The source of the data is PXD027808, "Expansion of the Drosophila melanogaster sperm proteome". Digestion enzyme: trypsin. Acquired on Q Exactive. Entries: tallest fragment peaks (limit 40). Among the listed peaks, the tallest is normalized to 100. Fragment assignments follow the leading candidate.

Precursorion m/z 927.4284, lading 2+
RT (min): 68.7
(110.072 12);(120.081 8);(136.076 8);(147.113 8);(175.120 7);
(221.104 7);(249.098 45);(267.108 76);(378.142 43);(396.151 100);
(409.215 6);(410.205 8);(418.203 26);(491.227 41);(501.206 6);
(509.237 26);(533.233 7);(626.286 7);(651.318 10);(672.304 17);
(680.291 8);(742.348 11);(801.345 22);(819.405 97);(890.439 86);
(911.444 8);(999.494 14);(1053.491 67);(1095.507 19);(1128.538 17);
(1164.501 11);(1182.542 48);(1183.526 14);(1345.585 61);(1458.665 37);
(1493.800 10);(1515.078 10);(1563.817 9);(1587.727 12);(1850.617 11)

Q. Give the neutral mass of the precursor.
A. The neutral mass is 1852.842 Da, from (m/z − 1.00728) × 2.

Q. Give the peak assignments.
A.
b3: 396.151
y7: 890.439
b2: 267.108
y8: 1053.491
y10: 1345.585
y9: 1182.542
b2-H2O: 249.098
b3-H2O: 378.142
b4-H2O: 491.227
y11: 1458.665
b4: 509.237
y3: 418.203
b6: 801.345
b5: 672.304
H immonium: 110.072
y12: 1587.727
F immonium: 120.081
Y immonium: 136.076
y5: 680.291
y1: 175.120
y4: 533.233

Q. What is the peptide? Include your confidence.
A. EHELYEYPLFDNER
Match confidence: high